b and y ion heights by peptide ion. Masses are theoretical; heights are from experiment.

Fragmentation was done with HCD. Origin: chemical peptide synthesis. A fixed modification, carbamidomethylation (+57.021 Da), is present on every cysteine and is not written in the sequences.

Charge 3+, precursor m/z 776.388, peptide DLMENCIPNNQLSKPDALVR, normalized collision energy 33
175.119 10 y1
229.118 32 b2
274.187 2 y2
360.159 8 b3
387.271 1 y3
458.309 19 y4
489.201 4 b4
603.244 4 b5
620.854 7 y11(2+)
670.388 35 y6
677.875 5 y12(2+)
726.402 100 y13(2+)
763.275 3 b6
782.944 15 y14(2+)
798.483 7 y7
862.959 5 y15(2+)
885.515 24 y8
919.981 7 y16(2+)
984.502 4 y17(2+)
998.599 12 y9
1126.658 4 y10
1240.701 3 y11
1354.744 2 y12
1451.797 18 y13

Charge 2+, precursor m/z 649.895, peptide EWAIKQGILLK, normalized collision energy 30
147.113 74 y1
260.197 65 y2
316.129 34 b2
373.281 25 y3
387.166 54 b3
400.274 13 y7(2+)
456.816 5 y8(2+)
486.365 3 y4
492.334 47 y9(2+)
500.250 9 b4
543.386 27 y5
576.842 3 b10(2+)
585.374 50 y10(2+)
671.445 41 y6
756.404 9 b6
799.540 100 y7
813.425 3 b7
912.624 54 y8
926.509 20 b8
983.661 90 y9
1039.594 24 b9
1152.678 13 b10

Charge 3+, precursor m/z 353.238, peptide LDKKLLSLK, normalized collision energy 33
147.113 100 y1
229.118 9 b2
260.197 39 y2
347.229 67 y3
351.250 3 y6(2+)
357.213 8 b3
415.297 18 y7(2+)
460.313 42 y4
472.811 18 y8(2+)
485.308 21 b4
573.397 46 y5
598.392 17 b5
701.492 51 y6
711.476 3 b6
798.508 5 b7

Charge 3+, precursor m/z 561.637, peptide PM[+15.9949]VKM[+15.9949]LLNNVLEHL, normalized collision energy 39
132.102 33 y1
245.095 31 b2
269.161 100 y2
310.151 7 b5(2+)
344.164 15 b3
366.693 9 b6(2+)
398.203 31 y3
472.259 14 b4
480.256 6 b8(2+)
511.287 30 y4
537.278 11 b9(2+)
610.356 11 y5
619.294 6 b5
724.399 12 y6
732.378 7 b6
838.442 11 y7
845.462 5 b7
951.526 5 y8

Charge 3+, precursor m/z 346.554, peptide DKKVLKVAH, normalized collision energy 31
156.077 100 y1
163.595 1 y3(2+)
227.114 33 y2
227.642 4 y4(2+)
244.129 10 b2
284.184 4 y5(2+)
326.182 24 y3
333.719 2 y6(2+)
356.739 3 b6(2+)
372.224 4 b3
397.766 17 y7(2+)
454.277 25 y4
461.813 20 y8(2+)
471.293 8 b4
567.361 18 y5
584.377 6 b5
666.430 14 y6
794.525 8 y7
882.577 3 b8

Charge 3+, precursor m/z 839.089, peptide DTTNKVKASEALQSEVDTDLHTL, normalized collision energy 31
132.102 16 y1
217.082 90 b2
242.150 25 y4(2+)
370.208 87 y3
432.173 15 b4
483.293 32 y4
573.293 29 b11(2+)
598.320 24 y5
629.836 23 b12(2+)
659.336 60 b6
693.865 32 b13(2+)
699.367 45 y6
737.381 15 b14(2+)
814.394 64 y7
851.436 15 b16(2+)
858.468 32 b8
913.463 67 y8
978.500 19 y18(2+)
1042.547 44 y19(2+)
1129.537 100 y10
1145.580 26 b11
1257.596 27 y11
1258.664 33 b12

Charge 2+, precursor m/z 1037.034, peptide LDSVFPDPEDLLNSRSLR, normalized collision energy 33
175.119 4 y1
229.118 2 b2
316.150 4 b3
375.235 1 y3
415.219 1 b4
537.307 3 y9(2+)
650.354 100 y11(2+)
756.394 4 y13(2+)
829.928 2 y14(2+)
922.979 14 y16(2+)
958.579 5 y8
1299.702 4 y11
1511.781 1 y13